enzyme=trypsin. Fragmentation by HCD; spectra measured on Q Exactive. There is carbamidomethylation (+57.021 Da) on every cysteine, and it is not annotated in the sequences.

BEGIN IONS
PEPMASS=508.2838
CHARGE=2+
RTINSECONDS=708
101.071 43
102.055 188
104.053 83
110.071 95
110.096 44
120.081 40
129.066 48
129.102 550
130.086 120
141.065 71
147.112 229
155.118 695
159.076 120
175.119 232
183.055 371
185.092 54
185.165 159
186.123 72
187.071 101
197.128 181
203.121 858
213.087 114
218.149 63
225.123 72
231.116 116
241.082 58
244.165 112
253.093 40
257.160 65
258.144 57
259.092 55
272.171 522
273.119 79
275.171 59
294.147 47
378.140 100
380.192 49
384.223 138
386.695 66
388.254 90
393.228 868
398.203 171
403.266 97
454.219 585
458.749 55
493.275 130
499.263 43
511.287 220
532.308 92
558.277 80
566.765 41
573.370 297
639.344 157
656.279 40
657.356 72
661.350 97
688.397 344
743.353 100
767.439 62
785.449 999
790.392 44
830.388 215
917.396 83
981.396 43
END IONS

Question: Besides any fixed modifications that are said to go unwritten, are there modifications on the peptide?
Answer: None.

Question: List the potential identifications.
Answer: VMPDGKIQK [very strong, 99%]

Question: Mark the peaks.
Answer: Imm-Q (101.071), Imm-M (104.053), y1-H2O (129.102), y1-NH3 (130.086), y1 (147.112), a2 (203.121), b2 (231.116), y2-H2O (257.160), y2-NH3 (258.144), y2 (275.171), y7-H2O 2+ (384.223), y3 (388.254), y7 2+ (393.228), int PDGK (398.203), y8 2+ (458.749), int PDGKI (511.287), y5 (573.370), int PDGKIQ (639.344), y6 (688.397), y7-H2O (767.439), y7 (785.449)

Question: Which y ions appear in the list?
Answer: y1, y2, y3, y5, y6, y7 and y8.

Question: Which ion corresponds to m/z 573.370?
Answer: The ion y5 gives the peak at m/z 573.370; it corresponds to the last 5 residues (GKIQK), charge 1+.

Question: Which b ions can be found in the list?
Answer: b2.